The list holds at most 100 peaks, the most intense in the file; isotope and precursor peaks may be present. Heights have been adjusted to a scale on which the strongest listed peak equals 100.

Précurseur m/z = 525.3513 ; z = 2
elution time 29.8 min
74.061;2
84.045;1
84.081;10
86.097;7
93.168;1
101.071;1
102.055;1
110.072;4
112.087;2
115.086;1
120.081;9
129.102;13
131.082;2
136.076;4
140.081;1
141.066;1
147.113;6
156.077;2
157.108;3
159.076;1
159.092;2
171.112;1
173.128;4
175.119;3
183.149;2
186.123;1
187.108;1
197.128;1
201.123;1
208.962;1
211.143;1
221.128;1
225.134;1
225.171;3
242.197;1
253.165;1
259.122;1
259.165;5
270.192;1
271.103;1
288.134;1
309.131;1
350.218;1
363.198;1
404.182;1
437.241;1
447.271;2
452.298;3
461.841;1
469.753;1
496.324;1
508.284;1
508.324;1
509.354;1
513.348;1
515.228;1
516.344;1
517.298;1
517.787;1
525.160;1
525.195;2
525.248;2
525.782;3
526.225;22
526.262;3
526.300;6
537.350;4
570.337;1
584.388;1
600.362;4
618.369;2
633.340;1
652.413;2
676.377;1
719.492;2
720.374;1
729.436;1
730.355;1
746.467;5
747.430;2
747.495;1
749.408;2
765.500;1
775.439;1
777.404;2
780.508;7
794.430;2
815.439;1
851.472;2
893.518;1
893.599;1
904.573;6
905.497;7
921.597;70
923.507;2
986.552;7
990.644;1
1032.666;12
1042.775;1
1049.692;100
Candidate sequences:
#1 RLPVAPLRK (very likely, 90%)
Modified residues: none
Monoisotopic mass: 1048.6869 Da
Error: +1.1 ppm
Bond coverage: 5 of 8
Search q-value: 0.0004
Source protein: Complement C1s subcomponent (C1S, P09871)
Position in protein: 586-594
Species: Homo sapiens
Observed mass: 1048.688 Da
Order not fixed by the main ion series: P3-V4, P6-R8
Peaks accounted for: 147.11 (y1), 513.35 (y4), 584.39 (y5), 780.51 (y7), 893.60 (y8), 270.19 (b2), 537.35 (b5), 452.30 (b8^2+), 129.10 (y1-18), 496.32 (y4-17), 253.17 (b2-17), 350.22 (b3-17), 242.20 (a2), 509.35 (a5), 516.34 (precursor-18^2+), 1049.69 (precursor), 84.08 (immonium K-17), 86.10 (immonium L/I), 112.09 (immonium R-17)

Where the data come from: organism=Homo sapiens. Sample conditions: material: ovarian tumor tissue; clinical group: high-grade serous ovarian carcinoma; extract: MHC class I immunoprecipitated peptides (W6/32). Enzyme field: none; sample not digested. For these measurements the instrument was Q Exactive HF.